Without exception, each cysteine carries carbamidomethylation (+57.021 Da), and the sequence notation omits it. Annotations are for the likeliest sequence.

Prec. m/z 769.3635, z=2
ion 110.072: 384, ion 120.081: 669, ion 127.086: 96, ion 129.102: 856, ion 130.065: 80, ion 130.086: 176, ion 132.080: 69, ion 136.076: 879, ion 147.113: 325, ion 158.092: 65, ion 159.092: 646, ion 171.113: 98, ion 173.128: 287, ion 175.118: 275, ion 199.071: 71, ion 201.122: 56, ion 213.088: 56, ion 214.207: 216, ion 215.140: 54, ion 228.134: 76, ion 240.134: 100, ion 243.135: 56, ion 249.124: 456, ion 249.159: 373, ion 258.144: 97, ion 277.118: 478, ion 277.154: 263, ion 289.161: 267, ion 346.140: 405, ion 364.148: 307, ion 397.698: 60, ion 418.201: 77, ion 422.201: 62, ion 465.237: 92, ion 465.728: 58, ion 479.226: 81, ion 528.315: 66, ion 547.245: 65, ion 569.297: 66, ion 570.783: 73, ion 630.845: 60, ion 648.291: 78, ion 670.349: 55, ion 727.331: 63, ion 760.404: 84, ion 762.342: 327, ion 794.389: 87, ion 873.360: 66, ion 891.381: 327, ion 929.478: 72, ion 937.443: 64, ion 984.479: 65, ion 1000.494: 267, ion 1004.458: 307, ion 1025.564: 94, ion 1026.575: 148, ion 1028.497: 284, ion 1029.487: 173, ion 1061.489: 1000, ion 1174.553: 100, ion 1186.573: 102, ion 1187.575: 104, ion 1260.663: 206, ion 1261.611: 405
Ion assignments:
120.081 immonium F
158.092 y1-17
171.113 int(IG)
173.128 int(SI-28)
175.118 y1
201.122 int(SI)
215.140 int(LE-28)
240.134 int(SIG-18)
243.135 int(LE)
249.124 a2
258.144 int(SIG)
277.118 b2
289.161 y2
346.140 b3-18
364.148 b3
418.201 y3
547.245 y4
648.291 y5
762.342 y6
873.360 y7-18
891.381 y7
1004.458 y8
1061.489 y9
1174.553 y10
1261.611 y11
Candidates:
* FESIGLENTEENR (almost certain)
Modified residues: none | Monoisotopic mass: 1536.7056 Da | Precursor error: +4.4 ppm | Matched intensity: 48% | Precursor neutral mass: 1536.712 Da | Order not shown by the fragments: F1-E2

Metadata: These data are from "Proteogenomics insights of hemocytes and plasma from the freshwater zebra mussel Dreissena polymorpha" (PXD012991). Organism(s): Dreissena polymorpha. The peptides come from proteins digested with trypsin. Spectra from Q Exactive.